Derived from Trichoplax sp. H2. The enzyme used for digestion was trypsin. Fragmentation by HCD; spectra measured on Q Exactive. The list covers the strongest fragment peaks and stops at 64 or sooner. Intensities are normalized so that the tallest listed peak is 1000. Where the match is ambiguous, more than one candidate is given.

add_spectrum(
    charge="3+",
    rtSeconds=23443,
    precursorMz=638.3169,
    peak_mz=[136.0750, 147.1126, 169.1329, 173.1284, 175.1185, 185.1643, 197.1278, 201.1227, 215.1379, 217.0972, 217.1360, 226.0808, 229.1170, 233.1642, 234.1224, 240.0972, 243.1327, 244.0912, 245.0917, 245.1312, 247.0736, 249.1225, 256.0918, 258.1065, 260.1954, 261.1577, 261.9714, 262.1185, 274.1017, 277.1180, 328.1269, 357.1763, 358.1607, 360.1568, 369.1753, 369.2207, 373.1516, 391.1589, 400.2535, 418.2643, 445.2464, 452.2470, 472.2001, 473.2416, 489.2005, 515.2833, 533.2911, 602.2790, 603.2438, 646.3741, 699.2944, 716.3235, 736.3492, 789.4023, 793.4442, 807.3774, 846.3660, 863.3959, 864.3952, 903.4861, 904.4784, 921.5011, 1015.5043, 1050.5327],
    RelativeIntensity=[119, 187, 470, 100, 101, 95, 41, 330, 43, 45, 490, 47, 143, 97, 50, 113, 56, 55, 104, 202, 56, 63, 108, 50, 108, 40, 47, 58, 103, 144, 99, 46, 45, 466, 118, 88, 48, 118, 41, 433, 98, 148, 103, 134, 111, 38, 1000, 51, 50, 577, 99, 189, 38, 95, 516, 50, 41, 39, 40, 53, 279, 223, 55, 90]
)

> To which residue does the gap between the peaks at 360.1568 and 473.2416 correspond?
Spacing 113.0848 -> leucine or isoleucine (L/I), residue mass 113.0841.

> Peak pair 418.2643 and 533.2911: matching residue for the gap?
The two peaks differ by 115.0268; this matches asparagine (N) with deamidation, residue mass 115.0269.

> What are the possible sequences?
IMDIENFEQFLN(deam)GTIK [99%]

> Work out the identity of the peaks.
y5 at 533.2911; y6 at 646.3741; y7 at 793.4442; a2 at 217.1360; b3 at 360.1568; y4 at 418.2643; y4-NH3 2+ at 201.1227; y8-NH3 at 904.4784; y8 at 921.5011; b2 at 245.1312; b6 at 716.3235; y1 at 147.1126; y8-H2O 2+ at 452.2470; internal-FE at 277.1180; internal-DI at 229.1170; b4 at 473.2416; internal-ENF at 391.1589; internal-EQ-H2O at 240.0972; internal-MDIE at 489.2005; internal-N(deam)GT-H2O at 256.0918; y2 at 260.1954; internal-N(deam)GT at 274.1017; internal-DIEN at 472.2001; b6-NH3 at 699.2944; a4 at 445.2464; internal-FL-CO at 233.1642; y9 at 1050.5327; internal-FE-CO at 249.1225; internal-NF at 262.1185; internal-MD at 247.0736; internal-IE at 243.1327; internal-EN at 244.0912; y8-H2O at 903.4861; b5 at 602.2790; internal-EQ at 258.1065; internal-NF-CO at 234.1224; internal-ENF-H2O at 373.1516; internal-EN-H2O at 226.0808; internal-IEN at 357.1763; internal-DIE at 358.1607; internal-TI at 215.1379; y4-H2O at 400.2535; b7-NH3 at 846.3660; internal-TI-H2O at 197.1278; b7 isotope at 864.3952; internal-FL at 261.1577; b7 at 863.3959; y5-H2O at 515.2833

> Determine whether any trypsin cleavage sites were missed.
No.